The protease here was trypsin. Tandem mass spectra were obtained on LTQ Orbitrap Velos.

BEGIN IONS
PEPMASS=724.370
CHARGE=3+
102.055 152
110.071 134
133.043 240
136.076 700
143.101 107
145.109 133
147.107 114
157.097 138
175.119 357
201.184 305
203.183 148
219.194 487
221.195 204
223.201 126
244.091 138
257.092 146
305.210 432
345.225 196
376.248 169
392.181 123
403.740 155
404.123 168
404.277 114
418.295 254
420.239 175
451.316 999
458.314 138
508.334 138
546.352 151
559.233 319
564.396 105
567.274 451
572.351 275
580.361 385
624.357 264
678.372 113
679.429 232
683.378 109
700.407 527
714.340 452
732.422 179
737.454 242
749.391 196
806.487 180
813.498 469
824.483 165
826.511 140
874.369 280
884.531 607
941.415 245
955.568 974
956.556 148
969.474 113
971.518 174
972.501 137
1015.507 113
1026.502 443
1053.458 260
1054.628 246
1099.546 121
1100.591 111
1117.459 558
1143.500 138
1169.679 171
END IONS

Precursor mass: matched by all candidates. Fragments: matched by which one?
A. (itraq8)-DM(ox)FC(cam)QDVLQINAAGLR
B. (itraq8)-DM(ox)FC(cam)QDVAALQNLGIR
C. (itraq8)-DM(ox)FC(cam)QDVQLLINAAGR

B, namely (itraq8)-DM(ox)FC(cam)QDVAALQNLGIR. Ion matches (b and y): 10 for A, 14 for B and 9 for C.

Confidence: 99%
Assigned peaks: 133.043 -> imm(C(cam)), 175.119 -> y1, 305.210 -> cleaved tag, 345.225 -> y3, 404.123 -> internal C(cam)QD, 420.239 -> b1, 458.314 -> y4, 567.274 -> b2, 572.351 -> y5, 683.378 -> y6-NH3, 700.407 -> y6, 714.340 -> b3, 813.498 -> y7, 874.369 -> b4, 884.531 -> y8, 955.568 -> y9, 1053.458 -> b6-CH4SO, 1054.628 -> y10, 1117.459 -> b6